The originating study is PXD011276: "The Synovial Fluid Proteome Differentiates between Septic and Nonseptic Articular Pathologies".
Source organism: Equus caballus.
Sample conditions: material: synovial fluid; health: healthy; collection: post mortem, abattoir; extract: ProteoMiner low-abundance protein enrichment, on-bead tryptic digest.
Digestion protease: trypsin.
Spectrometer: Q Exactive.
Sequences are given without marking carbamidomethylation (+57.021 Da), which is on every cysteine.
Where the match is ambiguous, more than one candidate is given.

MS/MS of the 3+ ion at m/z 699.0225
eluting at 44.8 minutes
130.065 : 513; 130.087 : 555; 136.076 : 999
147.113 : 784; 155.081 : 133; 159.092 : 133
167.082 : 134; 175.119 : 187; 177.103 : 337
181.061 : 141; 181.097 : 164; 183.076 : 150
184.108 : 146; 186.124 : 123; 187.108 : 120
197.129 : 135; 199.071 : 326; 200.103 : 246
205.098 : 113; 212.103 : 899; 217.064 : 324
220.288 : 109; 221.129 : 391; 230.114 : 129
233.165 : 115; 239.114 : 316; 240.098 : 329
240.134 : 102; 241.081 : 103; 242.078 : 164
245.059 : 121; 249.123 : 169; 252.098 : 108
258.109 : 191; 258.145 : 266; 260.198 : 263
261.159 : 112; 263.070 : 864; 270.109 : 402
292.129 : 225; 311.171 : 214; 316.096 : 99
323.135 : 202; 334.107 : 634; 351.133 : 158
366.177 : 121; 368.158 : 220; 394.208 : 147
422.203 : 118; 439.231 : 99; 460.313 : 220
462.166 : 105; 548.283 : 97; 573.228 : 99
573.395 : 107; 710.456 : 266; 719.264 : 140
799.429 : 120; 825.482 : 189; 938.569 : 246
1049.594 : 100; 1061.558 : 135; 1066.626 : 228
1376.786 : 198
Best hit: M(ox)DAQQEPNVQLDHLSLLK 99%
PTMs: oxidation on M1; Elemental formula: C89H147N25O31S; Calculated monoisotopic mass: 2094.0416 Da; Explained intensity: 41%; Bond coverage: 12 of 17; Source protein: Nucleobindin-1 (NUCB1, A0A3Q2KN19); Species: Equus caballus
Ions assigned: 130.087 y1-NH3+, 147.113 y1+, 199.071 b2-CH4SO+, 245.059 b2-H2O+, 260.198 y2+, 263.070 b2+, 270.109 b3-CH4SO+, 311.171 int. PNV, 316.096 b3-H2O+, 334.107 b3+, 366.177 int. LDH, 439.231 int. PNVQ, 460.313 y4+, 462.166 b4+, 573.395 y5+, 710.456 y6+, 719.264 b6+, 825.482 y7+, 938.569 y8+, 1049.594 y9-NH3+, 1066.626 y9+, 1376.786 y12+